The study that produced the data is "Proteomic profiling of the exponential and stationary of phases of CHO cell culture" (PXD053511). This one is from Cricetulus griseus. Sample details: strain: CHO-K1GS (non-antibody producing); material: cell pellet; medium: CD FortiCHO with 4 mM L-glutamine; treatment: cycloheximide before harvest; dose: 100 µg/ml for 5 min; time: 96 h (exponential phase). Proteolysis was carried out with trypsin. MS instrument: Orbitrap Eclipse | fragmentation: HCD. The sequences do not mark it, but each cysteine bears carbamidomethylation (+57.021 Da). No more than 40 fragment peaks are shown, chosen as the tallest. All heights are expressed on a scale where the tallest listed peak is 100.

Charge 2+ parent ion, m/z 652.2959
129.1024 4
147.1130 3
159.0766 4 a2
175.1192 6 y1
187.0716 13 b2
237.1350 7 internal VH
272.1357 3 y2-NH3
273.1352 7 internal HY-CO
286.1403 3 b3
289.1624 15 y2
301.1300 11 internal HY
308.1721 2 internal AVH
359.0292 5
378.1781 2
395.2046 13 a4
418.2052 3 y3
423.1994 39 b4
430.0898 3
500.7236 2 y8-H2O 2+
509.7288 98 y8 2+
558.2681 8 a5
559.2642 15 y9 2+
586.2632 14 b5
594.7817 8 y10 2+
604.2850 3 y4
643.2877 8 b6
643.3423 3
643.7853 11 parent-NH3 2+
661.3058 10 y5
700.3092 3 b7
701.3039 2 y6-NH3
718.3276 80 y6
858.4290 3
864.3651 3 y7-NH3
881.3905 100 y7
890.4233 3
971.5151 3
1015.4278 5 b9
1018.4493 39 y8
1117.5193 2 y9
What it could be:
  DAVHYGGWENR 99%
Chemical formula: C57H78N18O18
Theoretical neutral mass: 1302.5741 Da